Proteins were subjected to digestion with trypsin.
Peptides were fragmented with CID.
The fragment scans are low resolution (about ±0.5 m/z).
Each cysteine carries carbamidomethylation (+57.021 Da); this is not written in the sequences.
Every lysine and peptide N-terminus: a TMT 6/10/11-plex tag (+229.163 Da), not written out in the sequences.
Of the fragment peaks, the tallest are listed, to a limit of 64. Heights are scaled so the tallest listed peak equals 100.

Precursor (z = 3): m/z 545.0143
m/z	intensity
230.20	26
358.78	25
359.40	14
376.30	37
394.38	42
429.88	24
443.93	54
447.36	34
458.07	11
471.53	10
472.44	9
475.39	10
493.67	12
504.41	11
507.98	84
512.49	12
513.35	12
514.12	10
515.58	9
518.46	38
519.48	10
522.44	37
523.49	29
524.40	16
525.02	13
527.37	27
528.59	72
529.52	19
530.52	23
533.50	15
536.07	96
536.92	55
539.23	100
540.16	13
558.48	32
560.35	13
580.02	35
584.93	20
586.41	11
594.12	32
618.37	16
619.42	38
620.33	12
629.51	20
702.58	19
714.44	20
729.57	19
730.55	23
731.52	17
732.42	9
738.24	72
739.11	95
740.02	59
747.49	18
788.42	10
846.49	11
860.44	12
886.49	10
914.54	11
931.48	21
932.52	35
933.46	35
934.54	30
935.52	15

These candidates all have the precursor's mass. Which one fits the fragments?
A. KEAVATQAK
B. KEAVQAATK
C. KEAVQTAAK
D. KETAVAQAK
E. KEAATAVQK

Option: C; peptide: KEAVQTAAK. Looking at matched b and y ions, we get 12 for A, 11 for B, 15 for C, 7 for D and 9 for E.

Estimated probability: 0.99
Ions assigned: precursor-H2O(3+) 539.23 | b5(2+) 507.98 | b4(2+) 443.93 | b3(2+) 394.38 | y3 518.46 | y4 619.42 | y1 376.30 | y2 447.36 | b6(2+) 558.48 | b7(2+) 594.12 | b2(2+) 358.78 | b8(2+) 629.51 | y5 747.49 | y4 13C 620.33 | y6 846.49 | y3 13C 519.48 | b4 886.49